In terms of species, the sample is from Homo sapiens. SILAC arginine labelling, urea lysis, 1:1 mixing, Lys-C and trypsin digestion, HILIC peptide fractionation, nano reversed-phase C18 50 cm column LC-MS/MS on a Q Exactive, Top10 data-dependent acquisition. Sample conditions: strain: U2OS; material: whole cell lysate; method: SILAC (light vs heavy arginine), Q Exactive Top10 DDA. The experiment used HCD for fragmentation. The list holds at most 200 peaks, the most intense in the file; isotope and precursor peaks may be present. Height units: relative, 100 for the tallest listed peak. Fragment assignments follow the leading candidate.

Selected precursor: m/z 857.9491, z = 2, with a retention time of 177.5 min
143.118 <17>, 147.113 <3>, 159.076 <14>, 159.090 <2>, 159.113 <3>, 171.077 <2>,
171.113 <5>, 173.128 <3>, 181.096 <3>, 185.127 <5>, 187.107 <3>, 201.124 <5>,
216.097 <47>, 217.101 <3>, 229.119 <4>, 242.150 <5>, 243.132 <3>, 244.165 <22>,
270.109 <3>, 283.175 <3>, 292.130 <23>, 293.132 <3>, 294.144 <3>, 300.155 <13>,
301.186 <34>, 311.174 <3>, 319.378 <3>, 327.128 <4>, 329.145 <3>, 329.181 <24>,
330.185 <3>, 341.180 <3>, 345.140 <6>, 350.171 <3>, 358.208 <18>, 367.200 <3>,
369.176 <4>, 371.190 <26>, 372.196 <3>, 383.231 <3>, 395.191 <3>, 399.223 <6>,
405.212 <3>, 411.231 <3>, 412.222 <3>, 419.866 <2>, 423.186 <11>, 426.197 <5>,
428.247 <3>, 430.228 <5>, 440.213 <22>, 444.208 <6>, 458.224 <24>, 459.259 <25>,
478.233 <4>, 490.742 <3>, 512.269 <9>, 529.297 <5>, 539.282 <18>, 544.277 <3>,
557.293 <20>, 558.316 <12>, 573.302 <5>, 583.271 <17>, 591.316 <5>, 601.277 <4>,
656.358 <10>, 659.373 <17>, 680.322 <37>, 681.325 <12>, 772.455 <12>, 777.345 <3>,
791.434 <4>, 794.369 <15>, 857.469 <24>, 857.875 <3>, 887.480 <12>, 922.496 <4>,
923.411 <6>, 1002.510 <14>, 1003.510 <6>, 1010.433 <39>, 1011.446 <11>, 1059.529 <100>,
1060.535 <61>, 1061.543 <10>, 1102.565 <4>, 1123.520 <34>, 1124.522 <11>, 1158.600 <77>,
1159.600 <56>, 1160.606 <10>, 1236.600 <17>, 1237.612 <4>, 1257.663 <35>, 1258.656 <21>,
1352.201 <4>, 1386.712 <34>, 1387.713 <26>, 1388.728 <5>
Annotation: 147.113 (y1 +K), 244.165 (y2 +P), 358.208 (y3 +N), 459.259 (y4 +T), 558.316 (y5 +V), 659.373 (y6 +T), 772.455 (y7 +L), 887.480 (y8 +D), 1002.510 (y9 +D), 1059.529 (y10 +G), 1158.600 (y11 +V), 1257.663 (y12 +V), 1386.712 (y13 +Q[Deamidated]), 159.076 (b2 +SA), 216.097 (b3 +G), 329.181 (b4 +I), 458.224 (b5 +Q[Deamidated]), 557.293 (b6 +V), 656.358 (b7 +V), 341.180 (y3-NH3), 311.174 (b4-H2O), 440.213 (b5-H2O), 539.282 (b6-H2O), 301.186 (a4), 430.228 (a5), 529.297 (a6), 143.118 (GI-CO internal), 171.113 (GI internal), 173.128 (TV-CO internal), 201.124 (TV internal), 229.119 (Q[Deamidated]V internal), 242.150 (AGI internal), 243.132 (IQ[Deamidated] internal), 300.155 (GIQ[Deamidated] internal), 371.190 (AGIQ[Deamidated] internal), 399.223 (GIQ[Deamidated]V internal), 217.101 (b3 13C), 330.185 (b4 13C), 372.196 (AGIQ[Deamidated] internal 13C), 1003.510 (y9 13C), 1060.535 (y10 13C), 1061.543 (y10 13C2), 1159.600 (y11 13C), 1160.606 (y11 13C2), 1258.656 (y12 13C), 1387.713 (y13 13C), 1388.728 (y13 13C2)
Best match: SAGIQ[Deamidated]VVGDDLTVTNPK, secure, 99%
Mods: deamidation on Q5
Precursor error: +3.0 ppm
Share of listed intensity explained: 69%
Cleavages seen: 15 of 16
Organism: Homo sapiens